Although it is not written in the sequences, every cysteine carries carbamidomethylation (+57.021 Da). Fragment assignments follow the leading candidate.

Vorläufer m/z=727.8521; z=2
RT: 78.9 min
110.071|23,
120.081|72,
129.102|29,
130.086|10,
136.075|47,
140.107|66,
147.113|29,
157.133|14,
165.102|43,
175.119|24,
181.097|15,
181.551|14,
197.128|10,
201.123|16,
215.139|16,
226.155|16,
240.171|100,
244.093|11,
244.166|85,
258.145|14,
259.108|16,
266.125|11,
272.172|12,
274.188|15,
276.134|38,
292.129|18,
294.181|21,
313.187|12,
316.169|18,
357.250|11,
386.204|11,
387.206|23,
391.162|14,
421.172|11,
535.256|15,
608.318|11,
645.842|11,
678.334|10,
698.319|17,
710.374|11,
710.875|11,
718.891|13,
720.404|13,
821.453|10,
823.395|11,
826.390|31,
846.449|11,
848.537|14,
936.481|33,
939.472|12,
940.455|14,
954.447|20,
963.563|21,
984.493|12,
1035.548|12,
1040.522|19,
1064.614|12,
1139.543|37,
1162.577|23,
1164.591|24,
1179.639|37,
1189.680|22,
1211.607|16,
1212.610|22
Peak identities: 136.075 [imm. Y], 1139.543 [y(9)], 129.102 [y(1)-H2O], 147.113 [y(1)], 387.206 [b(3)], 316.169 [b(2)], 698.319 [y(5)], 535.256 [y(4)], 157.133 [a(1)], 258.145 [y(2)-NH3], 386.204 [y(3)-H2O], 130.086 [y(1)-NH3]
Top hit: K[Propionyl]MAQELYMEQK
Conf.: 90%
Formula: C63H103N15O20S2
Calculated mass: 1453.6945 Da
Bonds covered: 5 of 10
Observed mass: 1453.690 Da
Stretches of unproven order: K1-M2, Q4-L6, M8-Q10

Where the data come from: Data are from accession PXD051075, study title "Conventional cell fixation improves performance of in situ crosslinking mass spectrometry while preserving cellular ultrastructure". Organisms in this study: Escherichia coli and Homo sapiens. The enzyme used for digestion was trypsin. Run on Orbitrap Eclipse, fragmented with HCD.